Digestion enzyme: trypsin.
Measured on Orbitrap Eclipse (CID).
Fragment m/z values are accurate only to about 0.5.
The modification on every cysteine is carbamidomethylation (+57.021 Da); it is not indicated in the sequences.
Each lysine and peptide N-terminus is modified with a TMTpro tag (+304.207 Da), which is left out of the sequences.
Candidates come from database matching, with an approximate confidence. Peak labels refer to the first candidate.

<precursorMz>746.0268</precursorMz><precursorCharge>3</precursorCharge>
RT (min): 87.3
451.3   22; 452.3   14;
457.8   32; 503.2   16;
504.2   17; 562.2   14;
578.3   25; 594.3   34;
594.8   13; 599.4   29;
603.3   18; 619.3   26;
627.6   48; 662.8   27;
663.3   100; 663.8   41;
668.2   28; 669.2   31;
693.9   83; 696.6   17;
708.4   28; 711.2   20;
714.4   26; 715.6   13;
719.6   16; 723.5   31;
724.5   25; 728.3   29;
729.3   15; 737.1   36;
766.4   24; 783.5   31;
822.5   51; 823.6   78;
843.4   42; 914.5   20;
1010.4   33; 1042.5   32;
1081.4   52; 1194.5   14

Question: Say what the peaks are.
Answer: 562.2: y4, 619.3: y5, 766.4: y6, 1010.4: y8, 1081.4: y9, 1194.5: y10, 599.4: b2, 714.4: b3, 843.4: b4, 914.5: b5, 1042.5: b6, 578.3: b7^2+, 715.6: b3 isotope

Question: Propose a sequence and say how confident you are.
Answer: FFDEAQLADEFGHSYR
Certainty: almost certain, 99%

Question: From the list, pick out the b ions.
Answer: b2, b3, b4, b5, b6 and b7.

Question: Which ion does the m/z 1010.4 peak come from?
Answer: The signal at m/z 1010.4 corresponds to y8, namely the last 8 residues (DEFGHSYR), charge 1+.

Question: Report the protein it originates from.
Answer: Putative membrane protein (KY5_2179c, A0A291Q6T7), residues 369 to 384.

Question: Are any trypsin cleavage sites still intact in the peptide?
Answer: No missed cleavages.